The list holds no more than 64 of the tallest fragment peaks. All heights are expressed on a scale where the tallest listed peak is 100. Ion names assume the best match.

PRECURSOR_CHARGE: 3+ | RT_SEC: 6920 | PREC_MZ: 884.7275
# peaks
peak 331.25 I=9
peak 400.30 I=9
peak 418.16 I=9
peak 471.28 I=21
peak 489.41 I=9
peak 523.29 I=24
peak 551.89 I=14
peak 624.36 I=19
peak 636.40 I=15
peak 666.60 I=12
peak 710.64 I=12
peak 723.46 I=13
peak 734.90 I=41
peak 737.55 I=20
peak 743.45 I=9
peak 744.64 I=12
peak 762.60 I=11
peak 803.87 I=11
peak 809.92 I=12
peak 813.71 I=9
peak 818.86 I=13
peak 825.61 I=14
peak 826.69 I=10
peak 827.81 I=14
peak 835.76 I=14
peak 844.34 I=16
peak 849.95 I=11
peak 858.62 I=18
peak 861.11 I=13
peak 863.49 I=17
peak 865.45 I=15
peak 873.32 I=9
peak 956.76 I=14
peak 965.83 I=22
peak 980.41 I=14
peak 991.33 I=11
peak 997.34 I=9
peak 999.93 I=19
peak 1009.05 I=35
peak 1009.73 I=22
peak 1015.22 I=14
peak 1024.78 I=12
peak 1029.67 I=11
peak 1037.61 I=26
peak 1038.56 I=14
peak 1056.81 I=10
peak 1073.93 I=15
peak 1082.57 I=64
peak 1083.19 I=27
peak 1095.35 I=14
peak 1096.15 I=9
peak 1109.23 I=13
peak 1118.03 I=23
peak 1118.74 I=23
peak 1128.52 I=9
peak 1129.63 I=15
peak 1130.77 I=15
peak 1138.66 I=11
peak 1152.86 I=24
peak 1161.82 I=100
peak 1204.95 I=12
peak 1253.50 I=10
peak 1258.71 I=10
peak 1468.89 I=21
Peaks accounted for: 523.29 [y4+], 624.36 [y5+], 737.55 [y6+], 865.45 [y7+], 980.41 [y8+], 1037.61 [y9+], 1138.66 [y10+], 762.60 [y13++], 965.83 [y16++], 1009.05 [y17++], 1082.57 [y18++], 1118.03 [y19++], 1161.82 [y20++], 331.25 [b3+], 489.41 [b5+], 636.40 [b6+], 723.46 [b7+], 1129.63 [b10+], 1015.22 [b18++], 1109.23 [y19-H2O++], 400.30 [b4-H2O+], 471.28 [b5-H2O+], 1038.56 [y9+ iso1]
Ranked matches:
#1 [Carbamyl]-STVSAFSDQYQQETGDQLTDFNK (0.85)
Theoretical neutral mass: 2651.1623 Da; Bond coverage: 13 of 22; Protein: NH(3)-dependent NAD(+) synthetase (nadE, P08164); Stretches of unproven order: S1-V3, D8-Y10, Q11-E13, D20-K23

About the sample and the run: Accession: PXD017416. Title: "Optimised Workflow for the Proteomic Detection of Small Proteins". The origin of the sample is Bacillus subtilis subsp. subtilis str. 168. Recorded for this sample: strain: 168 trp+; material: cells; extract: Lys-C digest; method: LTQ Orbitrap Elite, CID. Fragmentation by CID. Fragment tolerance: 0.5 m/z.